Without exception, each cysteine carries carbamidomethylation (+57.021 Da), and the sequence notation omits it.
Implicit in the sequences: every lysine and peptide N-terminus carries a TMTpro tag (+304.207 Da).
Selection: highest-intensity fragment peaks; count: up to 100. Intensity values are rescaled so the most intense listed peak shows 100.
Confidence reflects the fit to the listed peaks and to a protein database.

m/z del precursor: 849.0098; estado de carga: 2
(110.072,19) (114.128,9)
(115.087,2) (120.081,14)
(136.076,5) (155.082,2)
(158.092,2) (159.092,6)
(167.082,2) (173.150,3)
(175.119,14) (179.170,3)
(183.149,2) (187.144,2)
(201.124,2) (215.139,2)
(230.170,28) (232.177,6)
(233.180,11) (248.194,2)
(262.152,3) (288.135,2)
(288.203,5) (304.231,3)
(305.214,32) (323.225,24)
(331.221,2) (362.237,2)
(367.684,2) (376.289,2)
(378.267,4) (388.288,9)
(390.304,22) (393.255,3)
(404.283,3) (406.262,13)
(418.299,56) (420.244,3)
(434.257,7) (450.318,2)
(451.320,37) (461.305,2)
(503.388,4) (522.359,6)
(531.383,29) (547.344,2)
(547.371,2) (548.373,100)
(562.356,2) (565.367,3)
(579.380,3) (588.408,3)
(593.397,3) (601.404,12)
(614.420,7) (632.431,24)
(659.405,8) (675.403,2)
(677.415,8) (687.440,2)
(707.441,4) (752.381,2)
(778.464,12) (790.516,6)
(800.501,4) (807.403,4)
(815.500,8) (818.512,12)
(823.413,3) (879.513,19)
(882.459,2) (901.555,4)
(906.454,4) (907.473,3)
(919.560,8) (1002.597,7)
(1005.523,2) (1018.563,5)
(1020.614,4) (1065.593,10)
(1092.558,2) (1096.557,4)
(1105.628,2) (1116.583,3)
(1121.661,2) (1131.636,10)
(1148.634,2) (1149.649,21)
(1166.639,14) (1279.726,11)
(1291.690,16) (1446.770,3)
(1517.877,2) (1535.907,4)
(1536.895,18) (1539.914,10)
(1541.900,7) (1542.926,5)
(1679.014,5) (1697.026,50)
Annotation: 451.320 -> y1 +K, 548.373 -> y2 +P, 677.415 -> y3 +E, 778.464 -> y4 +T, 879.513 -> y5 +T, 1065.593 -> y6 +W, 1166.639 -> y7 +T, 1279.726 -> y8 +I, 418.299 -> b1 +I, 531.383 -> b2 +I, 632.431 -> b3 +T, 818.512 -> b4 +W, 919.560 -> b5 +T, 1020.614 -> b6 +T, 1149.649 -> b7 +E, 659.405 -> y3-H2O, 1148.634 -> y7-H2O, 614.420 -> b3-H2O, 800.501 -> b4-H2O, 901.555 -> b5-H2O, 1002.597 -> b6-H2O, 1131.636 -> b7-H2O, 390.304 -> a1, 503.388 -> a2, 790.516 -> a4, 1121.661 -> a7, 1697.026 -> prec, 187.144 -> int IT-CO, 215.139 -> int IT, 288.135 -> int TW, 159.092 -> imm W, 305.214 -> tag ion
Match: IITWTTEPK
How sure: confident
Modified residues: only the fixed ones | Monoisotopic mass: 1696.0057 Da | Cleavages seen: 8 of 8 | Observed mass: 1696.005 Da | Order taken from the database: none

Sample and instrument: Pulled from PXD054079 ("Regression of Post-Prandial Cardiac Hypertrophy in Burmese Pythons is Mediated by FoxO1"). The sample was obtained from Python bivittatus. The sample: material: heart ventricle tissue; mixed: pooled feeding timepoints (TMT multiplex). The protein sample was treated with trypsin for digestion. These spectra were measured on Q Exactive HF-X. Charge deconvolution was applied to those fragments whose charge was readable.